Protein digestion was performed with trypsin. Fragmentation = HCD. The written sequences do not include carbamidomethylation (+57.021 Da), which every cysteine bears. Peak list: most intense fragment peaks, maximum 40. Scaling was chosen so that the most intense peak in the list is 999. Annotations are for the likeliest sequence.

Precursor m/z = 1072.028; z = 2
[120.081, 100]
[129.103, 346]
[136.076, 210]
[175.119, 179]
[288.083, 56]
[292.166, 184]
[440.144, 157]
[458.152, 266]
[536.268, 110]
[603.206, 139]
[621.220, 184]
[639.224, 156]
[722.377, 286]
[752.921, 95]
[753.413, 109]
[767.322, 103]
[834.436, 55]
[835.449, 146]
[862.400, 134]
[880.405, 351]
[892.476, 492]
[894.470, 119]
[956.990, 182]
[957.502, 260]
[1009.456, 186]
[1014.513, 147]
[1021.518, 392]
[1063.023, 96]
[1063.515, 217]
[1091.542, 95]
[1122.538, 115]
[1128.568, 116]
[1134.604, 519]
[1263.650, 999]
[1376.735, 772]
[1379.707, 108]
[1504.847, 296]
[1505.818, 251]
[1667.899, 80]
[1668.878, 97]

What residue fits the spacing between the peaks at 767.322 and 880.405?
Difference 113.083, in line with leucine or isoleucine (L/I) (residue mass 113.084).

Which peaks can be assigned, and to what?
{"y1 +R": 175.119, "y4 +MVM": 536.268, "y6 +SV": 722.377, "y7 +I": 835.449, "y8 +G": 892.476, "y9 +E": 1021.518, "y10 +L": 1134.604, "y11 +E": 1263.650, "y12 +I": 1376.735, "y13 +K": 1504.847, "y13(2+)": 752.921, "y14 +Y": 1667.899, "y14(2+)": 834.436, "y17(2+) +GST": 956.990, "y18(2+) +D": 1014.513, "b3 +DDG": 288.083, "b6 +STY": 639.224, "b7 +K": 767.322, "b8 +I": 880.405, "b9 +E": 1009.456, "b10 +L": 1122.538, "b5-18": 458.152, "b6-18": 621.220, "b8-18": 862.400, "p-18(2+)": 1063.023, "p-17(2+)": 1063.515, "internal-YK": 292.166, "Imm-Y": 136.076}

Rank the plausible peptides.
DDGSTYKIELEGISVMVMR (confidence 99%)

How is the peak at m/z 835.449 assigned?
Peak m/z 835.449 -> y7: the last 7 residues (ISVMVMR), charge 1+.